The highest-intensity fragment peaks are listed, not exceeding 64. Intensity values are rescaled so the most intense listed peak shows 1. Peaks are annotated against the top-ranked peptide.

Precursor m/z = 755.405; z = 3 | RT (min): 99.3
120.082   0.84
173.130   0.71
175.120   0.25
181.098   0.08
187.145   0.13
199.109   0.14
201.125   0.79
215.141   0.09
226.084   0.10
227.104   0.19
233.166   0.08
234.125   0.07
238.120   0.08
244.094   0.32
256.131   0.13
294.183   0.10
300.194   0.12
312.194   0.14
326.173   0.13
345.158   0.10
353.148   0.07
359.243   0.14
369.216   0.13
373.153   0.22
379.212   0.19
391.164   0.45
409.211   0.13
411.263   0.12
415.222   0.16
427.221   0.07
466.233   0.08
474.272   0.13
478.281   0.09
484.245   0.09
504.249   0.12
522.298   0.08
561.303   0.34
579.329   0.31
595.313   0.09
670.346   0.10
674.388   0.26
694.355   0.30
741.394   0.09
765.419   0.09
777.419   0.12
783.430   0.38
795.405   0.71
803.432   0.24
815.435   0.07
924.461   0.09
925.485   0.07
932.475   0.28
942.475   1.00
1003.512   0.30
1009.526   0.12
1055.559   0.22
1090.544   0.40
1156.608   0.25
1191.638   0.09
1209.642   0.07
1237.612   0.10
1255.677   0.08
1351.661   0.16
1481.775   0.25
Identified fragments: immonium F at 120.082 | a2 at 173.130 | y1 at 175.120 | int(TL-28) at 187.145 | int(PE-28) at 199.109 | b2 at 201.125 | int(TL) at 215.141 | int(PE) at 227.104 | int(PGT-18) at 238.120 | int(PGT) at 256.131 | int(TLP-18) at 294.183 | b3 at 300.194 | int(TLP) at 312.194 | int(PEV) at 326.173 | int(PGTL) at 369.216 | y3 at 379.212 | b4 at 415.222 | int(PEVT) at 427.221 | y4 at 478.281 | y5 at 579.329 | int(PGTLPE) at 595.313 | b7 at 670.346 | y6 at 694.355 | y13^2 at 741.394 | b8-18 at 765.419 | b8 at 783.430 | y7 at 795.405 | y8-18 at 924.461 | y8 at 942.475 | b10 at 1009.526 | y9 at 1055.559 | y10 at 1156.608 | b12-18 at 1191.638 | b12 at 1209.642 | y11 at 1255.677 | y13 at 1481.775
Peptide: SLVDPGTLPEVTLFTDTVGFR - 0.99
Calculated mass: 2263.1736 Da; Matched intensity: 65%; Bonds covered: 15 of 20; Protein's organism: Homo sapiens; Observed mass: 2263.193 Da

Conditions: Source species: Homo sapiens. Conditions of this sample: material: saliva; clinical group: healthy; fraction: 2. Fragmentation method: HCD.